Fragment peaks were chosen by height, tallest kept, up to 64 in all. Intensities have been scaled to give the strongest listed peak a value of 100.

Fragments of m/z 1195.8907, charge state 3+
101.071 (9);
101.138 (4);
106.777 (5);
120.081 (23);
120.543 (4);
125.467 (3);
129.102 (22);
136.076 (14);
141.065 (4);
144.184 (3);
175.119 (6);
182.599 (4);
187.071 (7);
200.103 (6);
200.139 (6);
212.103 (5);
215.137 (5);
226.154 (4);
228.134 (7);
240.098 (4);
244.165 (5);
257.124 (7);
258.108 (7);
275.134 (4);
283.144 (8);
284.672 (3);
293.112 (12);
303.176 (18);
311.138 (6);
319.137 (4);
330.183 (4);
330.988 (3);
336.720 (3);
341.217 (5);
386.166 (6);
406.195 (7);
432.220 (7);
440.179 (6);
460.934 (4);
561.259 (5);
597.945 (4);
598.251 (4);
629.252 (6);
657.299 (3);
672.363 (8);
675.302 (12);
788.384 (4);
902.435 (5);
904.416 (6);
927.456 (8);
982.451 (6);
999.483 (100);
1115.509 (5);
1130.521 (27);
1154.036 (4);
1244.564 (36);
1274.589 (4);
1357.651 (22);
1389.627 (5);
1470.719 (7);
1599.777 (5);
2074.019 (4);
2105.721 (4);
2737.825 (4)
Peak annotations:
- 101.071: imm. Q
- 120.081: imm. F
- 136.076: imm. Y
- 175.119: y1
- 187.071: b2
- 200.103: internal AQ
- 200.139: internal LN-CO
- 212.103: internal PN
- 228.134: internal LN
- 240.098: b3-H2O
- 257.124: internal QQ
- 258.108: b3
- 283.144: internal FY-CO
- 293.112: internal YE
- 303.176: y2
- 311.138: internal FY
- 341.217: internal ILN
- 386.166: b4
- 406.195: internal YEI
- 432.220: y3
- 440.179: internal FYE
- 561.259: y4
- 629.252: b6
- 657.299: y5-H2O
- 675.302: y5
- 788.384: y6
- 902.435: y7
- 904.416: b8
- 982.451: y8-NH3
- 999.483: y8
- 1130.521: y9
- 1154.036: y19-NH3^2
- 1244.564: y10
- 1357.651: y11
- 1389.627: b12
- 1599.777: y13
Peptide: ADAQQ[Deamidated]NKFNKDQQSAFYEILNMPNLNEEQR isolated at M+1
Estimated confidence: low
Could also be: ADAQQN[Deamidated]KFNKDQQ[Deamidated]SAFYEILNMPNLNEEQR (very low); ADAQQ[Deamidated]NKFNKDQQ[Deamidated]SAFYEILNMPNLNEEQR (very low); ADAQQN[Deamidated]KFN[Deamidated]KDQQSAFYEILNMPNLNEEQR (very low)

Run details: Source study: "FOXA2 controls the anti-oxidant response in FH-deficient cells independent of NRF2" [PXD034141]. Species of origin: Mus musculus. Recorded for this sample: strain: Fh1-/- clone 1 cell line; material: cells; genotype: Fh1 knockout; treatment: normal IgG pull-down; time: 48 hours culture; extract: RIME immunoprecipitation, on-bead tryptic digest. Proteolysis: trypsin. Spectra were acquired by HCD fragmentation; the instrument was Q Exactive HF.